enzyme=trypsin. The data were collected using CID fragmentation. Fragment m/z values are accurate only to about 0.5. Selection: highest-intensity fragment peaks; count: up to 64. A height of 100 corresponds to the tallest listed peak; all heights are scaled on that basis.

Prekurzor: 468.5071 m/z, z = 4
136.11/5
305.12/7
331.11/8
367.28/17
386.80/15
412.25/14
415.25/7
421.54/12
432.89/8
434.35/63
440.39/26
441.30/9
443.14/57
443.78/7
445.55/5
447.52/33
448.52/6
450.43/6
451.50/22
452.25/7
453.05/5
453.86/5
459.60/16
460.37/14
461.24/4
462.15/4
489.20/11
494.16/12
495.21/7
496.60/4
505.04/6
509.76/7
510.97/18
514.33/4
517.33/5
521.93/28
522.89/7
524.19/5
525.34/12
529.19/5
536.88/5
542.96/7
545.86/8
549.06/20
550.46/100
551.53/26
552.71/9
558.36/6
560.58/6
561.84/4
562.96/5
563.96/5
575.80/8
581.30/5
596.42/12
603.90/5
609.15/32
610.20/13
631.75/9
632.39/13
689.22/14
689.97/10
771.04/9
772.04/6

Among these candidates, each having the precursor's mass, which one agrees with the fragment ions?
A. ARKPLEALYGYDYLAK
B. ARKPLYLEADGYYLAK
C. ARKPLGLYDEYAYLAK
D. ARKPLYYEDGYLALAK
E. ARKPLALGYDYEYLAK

ARKPLEALYGYDYLAK, option A. Matched ions (b and y): 22 for A, 15 for B, 11 for C, 8 for D and 12 for E.

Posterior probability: 99%
Ion assignments: {"331.11": "y3", "494.16": "y4", "609.15": "y5", "386.80": "y6^2", "440.39": "b8^2", "521.93": "b9^2", "550.46": "b10^2", "631.75": "b11^2", "689.22": "b12^2", "771.04": "b13^2", "575.80": "b15^3", "136.11": "imm(Y)", "610.20": "y5 M+1"}